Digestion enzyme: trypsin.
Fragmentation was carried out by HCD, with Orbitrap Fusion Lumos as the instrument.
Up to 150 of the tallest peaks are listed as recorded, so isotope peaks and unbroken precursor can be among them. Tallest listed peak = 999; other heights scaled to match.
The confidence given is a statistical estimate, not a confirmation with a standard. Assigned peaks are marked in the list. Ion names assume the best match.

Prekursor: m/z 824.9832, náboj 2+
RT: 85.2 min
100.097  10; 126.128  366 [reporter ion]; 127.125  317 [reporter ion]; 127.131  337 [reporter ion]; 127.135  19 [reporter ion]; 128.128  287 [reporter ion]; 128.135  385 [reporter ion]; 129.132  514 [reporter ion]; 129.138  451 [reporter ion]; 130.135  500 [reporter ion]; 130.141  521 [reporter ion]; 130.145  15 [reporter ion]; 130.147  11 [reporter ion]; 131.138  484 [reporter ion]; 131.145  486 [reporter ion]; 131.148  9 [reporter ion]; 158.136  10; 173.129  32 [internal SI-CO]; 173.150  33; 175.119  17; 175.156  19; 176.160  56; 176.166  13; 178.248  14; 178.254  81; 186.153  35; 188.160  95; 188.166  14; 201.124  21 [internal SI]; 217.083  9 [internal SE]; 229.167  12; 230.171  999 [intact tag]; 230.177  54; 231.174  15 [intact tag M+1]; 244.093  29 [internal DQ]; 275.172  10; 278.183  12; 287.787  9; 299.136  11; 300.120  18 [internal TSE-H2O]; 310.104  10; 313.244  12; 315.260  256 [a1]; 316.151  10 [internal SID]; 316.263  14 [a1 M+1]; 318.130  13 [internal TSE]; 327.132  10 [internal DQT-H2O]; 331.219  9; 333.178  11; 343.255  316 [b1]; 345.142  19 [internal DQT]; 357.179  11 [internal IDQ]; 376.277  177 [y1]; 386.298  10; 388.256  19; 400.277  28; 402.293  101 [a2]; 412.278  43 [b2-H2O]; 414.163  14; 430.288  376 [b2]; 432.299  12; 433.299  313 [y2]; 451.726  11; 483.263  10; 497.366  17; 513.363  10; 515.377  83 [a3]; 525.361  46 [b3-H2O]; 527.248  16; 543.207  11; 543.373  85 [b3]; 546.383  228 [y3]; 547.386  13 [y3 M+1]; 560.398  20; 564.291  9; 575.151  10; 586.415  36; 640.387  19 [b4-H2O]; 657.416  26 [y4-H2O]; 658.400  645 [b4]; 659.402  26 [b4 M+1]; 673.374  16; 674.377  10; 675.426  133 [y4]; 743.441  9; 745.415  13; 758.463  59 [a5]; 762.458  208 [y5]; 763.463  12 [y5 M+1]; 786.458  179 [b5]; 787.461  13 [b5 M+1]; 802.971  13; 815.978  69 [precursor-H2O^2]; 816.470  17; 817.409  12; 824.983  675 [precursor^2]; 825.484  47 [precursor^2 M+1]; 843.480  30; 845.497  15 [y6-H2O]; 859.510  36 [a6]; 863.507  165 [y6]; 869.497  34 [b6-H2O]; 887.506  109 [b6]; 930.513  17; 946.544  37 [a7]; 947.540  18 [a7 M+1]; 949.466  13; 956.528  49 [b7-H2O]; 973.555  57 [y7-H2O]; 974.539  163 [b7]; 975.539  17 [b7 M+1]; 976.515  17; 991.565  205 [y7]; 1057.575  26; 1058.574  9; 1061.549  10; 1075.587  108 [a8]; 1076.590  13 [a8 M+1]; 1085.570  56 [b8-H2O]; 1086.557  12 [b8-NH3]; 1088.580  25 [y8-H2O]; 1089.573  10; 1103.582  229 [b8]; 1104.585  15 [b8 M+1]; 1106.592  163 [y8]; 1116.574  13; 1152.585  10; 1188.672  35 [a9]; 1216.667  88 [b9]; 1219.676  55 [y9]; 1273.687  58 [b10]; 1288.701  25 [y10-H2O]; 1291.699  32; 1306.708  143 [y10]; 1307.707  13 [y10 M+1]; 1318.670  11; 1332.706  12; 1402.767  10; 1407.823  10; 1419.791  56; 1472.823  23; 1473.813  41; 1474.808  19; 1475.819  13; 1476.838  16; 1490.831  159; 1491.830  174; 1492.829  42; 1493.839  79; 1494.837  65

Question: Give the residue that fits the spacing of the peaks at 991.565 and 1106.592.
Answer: The gap equals 115.027 and corresponds to aspartate (D), which has a residue mass of 115.027.

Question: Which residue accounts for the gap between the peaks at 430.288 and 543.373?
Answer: The spacing comes out at 113.085. That corresponds to leucine or isoleucine (L/I), residue mass 113.084.

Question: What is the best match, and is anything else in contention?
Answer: [TMT6plex]-LSIDQTSELGK[TMT6plex]
Posterior probability: 99%
Other candidates: none close

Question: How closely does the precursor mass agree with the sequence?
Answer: That is an error of +4.2 ppm, since the calculated m/z is 824.9797.